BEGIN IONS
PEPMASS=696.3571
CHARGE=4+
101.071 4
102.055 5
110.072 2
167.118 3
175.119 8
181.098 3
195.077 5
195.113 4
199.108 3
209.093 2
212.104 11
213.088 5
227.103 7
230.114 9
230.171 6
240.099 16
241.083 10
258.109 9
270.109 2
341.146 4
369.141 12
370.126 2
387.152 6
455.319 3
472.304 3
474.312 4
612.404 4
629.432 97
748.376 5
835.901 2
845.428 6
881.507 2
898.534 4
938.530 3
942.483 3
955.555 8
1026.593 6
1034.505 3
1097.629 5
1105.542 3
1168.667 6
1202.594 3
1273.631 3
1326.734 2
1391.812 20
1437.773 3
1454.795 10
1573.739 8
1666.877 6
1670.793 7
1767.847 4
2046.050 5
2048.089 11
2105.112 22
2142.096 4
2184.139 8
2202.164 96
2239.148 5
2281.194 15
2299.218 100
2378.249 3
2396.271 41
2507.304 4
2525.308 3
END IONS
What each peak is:
| m/z | ion |
|---|---|
| 101.071 | a1 |
| 102.055 | imm E |
| 167.118 | internal PP-CO |
| 175.119 | y1 |
| 195.113 | internal PP |
| 199.108 | internal EP-CO |
| 209.093 | internal EP-H2O |
| 212.104 | internal GPG |
| 213.088 | internal PD |
| 227.103 | internal EP |
| 230.114 | a2 |
| 230.171 | intact tag |
| 240.099 | b2-H2O |
| 241.083 | b2-NH3 |
| 258.109 | b2 |
| 270.109 | internal PGD |
| 341.146 | internal PDQ |
| 369.141 | b3-H2O |
| 370.126 | b3-NH3 |
| 387.152 | b3 |
| 455.319 | internal PK[TMT6plex] |
| 612.404 | y3-NH3 |
| 629.432 | y3 |
| 881.507 | y6-NH3 |
| 898.534 | y6 |
| 938.530 | y7-NH3 |
| 955.555 | y7 |
| 1026.593 | y8 |
| 1097.629 | y9 |
| 1168.667 | y10 |
| 1326.734 | y12 |
| 1437.773 | y13-NH3 |
| 1454.795 | y13 |
| 1666.877 | y15 |
| 2048.089 | y18 |
| 2105.112 | y19 |
| 2184.139 | y20-H2O |
| 2202.164 | y20 |
| 2281.194 | y21-H2O |
| 2299.218 | y21 |
| 2378.249 | y22-H2O |
| 2396.271 | y22 |
| 2507.304 | y23-H2O |
| 2525.308 | y23 |
Leading candidate: QEEPPPGPQRPDQSAAAAGPGDPK[TMT6plex]R 0.99
Calculated mass: 2781.3997 Da
Matched intensity: 86%
Bond coverage: 16 of 24
Protein match: Telomerase RNA component interacting RNase (TRIR, Q9BQ61)
Position in protein: 81-105
Protein's organism: Homo sapiens
Neutral mass: 2781.399 Da
Residues the ladder does not order: Q1-E2, P8-R10, P11-D12, S14-A15, P20-D22, P23-K24

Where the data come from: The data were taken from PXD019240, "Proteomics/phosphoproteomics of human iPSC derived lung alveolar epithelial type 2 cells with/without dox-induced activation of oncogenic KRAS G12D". Sample: Homo sapiens. Recorded for this sample: strain: iPSC line with NKX2-1 GFP and SFTPC tdTomato reporters; material: iPSC-derived alveolar epithelial type 2 cells; genotype: doxycycline-inducible KRAS G12D in AAVS1; extract: whole proteome; tmt mix: doxycycline vs vehicle. The proteins had been digested by trypsin. Mass spectrometer used: Q Exactive HF-X. Fragment m/z values are singly charged equivalents where a charge could be assigned, and as recorded otherwise.